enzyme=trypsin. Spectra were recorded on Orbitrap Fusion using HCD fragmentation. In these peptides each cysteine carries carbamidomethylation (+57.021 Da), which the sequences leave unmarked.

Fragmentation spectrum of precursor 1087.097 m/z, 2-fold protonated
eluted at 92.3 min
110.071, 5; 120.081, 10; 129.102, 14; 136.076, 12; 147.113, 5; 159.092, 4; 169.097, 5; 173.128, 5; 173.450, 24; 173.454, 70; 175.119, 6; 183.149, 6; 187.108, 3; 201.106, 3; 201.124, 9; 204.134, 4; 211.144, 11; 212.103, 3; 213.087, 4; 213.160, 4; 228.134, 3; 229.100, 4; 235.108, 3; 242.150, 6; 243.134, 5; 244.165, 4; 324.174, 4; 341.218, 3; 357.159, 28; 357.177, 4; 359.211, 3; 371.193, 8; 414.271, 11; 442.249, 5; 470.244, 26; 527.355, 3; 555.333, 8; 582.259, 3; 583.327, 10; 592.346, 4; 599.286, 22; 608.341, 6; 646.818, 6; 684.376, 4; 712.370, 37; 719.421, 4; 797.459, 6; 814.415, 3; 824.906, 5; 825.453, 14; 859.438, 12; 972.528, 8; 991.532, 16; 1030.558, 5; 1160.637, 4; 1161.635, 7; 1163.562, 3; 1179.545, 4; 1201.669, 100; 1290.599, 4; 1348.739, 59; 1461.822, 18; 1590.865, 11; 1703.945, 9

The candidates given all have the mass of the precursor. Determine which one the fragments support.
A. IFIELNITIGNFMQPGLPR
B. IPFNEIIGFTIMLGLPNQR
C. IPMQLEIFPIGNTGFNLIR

Answer: C (IPMQLEIFPIGNTGFNLIR). Matched b and y fragment ions: 2 for A, 5 for B and 15 for C.

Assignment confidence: 0.99
Assigned peaks: 120.081 immonium F, 175.119 y1, 183.149 a2, 201.106 internal-PM-CO, 211.144 b2, 228.134 internal-NL, 229.100 internal-PM, 242.150 internal-QL, 243.134 internal-LE, 324.174 b3-H2O, 341.218 internal-NLI, 357.159 internal-PMQ, 371.193 internal-QLE, 442.249 a4, 470.244 b4, 555.333 a5, 583.327 b5, 599.286 internal-PMQLE, 684.376 a6, 712.370 b6, 719.421 y6, 797.459 a7, 825.453 b7, 972.528 b8, 991.532 y9, 1030.558 y18++, 1201.669 y11, 1348.739 y12, 1461.822 y13, 1590.865 y14, 1703.945 y15